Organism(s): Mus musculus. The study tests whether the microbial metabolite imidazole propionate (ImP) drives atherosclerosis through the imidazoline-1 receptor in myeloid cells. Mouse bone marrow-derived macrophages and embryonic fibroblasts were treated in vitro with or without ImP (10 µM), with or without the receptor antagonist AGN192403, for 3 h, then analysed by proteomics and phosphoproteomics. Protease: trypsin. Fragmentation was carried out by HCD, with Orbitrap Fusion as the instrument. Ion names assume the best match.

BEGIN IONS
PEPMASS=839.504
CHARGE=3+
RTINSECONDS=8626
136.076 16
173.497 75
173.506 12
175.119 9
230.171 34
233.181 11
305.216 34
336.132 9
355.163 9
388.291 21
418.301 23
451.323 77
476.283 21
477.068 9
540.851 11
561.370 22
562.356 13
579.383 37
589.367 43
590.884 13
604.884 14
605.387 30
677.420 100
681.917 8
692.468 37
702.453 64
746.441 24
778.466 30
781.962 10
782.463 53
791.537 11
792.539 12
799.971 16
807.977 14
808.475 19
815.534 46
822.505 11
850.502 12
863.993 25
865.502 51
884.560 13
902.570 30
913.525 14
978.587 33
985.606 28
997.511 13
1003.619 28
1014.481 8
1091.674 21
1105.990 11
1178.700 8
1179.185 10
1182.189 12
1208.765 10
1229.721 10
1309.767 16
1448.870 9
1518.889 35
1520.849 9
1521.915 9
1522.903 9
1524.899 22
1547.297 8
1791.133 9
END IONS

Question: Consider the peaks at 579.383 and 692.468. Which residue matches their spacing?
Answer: The gap amounts to 113.085; the matching residue is leucine or isoleucine (L/I) at residue mass 113.084.

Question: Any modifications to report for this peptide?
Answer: Yes. On the peptide: a TMTpro tag on the N-terminus, a TMTpro tag on K2 and a TMTpro tag on K14.

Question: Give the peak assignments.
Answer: 136.076 Imm-Y; 305.216 intact tag; 355.163 PGEA internal; 418.301 b1; 451.323 y1; 540.851 b4^2+; 561.370 y2-H2O; 562.356 y2-NH3; 579.383 y2; 604.884 b5^2+; 681.917 b7^2+; 692.468 y3; 746.441 b8^2+; 781.962 b9^2+; 791.537 y4; 1208.765 b5; 1520.849 y11-NH3

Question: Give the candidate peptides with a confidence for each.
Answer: (tmtpro)-LK(tmtpro)ETQPGEAYVIQK(tmtpro) [99%]

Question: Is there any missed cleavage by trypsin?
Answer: The number of missed sites is 1: after K2.